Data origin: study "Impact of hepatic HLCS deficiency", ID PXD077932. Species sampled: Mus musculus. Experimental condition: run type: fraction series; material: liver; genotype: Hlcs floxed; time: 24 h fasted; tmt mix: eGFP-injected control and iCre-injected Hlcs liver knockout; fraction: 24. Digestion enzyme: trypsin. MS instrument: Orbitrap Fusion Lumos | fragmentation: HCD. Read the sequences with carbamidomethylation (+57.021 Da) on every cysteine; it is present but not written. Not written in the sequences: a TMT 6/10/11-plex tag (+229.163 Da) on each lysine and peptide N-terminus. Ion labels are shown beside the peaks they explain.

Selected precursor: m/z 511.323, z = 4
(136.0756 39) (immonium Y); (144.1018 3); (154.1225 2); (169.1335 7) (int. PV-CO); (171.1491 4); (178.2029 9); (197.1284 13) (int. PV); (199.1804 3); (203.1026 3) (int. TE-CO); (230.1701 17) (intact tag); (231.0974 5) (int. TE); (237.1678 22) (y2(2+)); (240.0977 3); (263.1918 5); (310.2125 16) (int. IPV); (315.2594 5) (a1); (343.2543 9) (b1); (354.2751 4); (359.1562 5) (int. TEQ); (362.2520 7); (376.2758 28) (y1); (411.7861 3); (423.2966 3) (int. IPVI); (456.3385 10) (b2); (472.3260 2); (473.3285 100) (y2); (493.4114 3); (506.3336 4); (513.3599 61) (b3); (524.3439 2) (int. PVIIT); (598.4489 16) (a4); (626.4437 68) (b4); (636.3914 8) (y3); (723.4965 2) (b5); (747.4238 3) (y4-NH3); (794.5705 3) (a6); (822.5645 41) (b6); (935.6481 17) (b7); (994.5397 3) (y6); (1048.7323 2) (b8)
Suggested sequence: ILGIPVIITEQYPK (prob. 99%)
Chemical formula: C92[13C]8H166N18[15N]2O24 | Monoisotopic mass: 2041.2593 Da | Order taken from the database: T9-Q11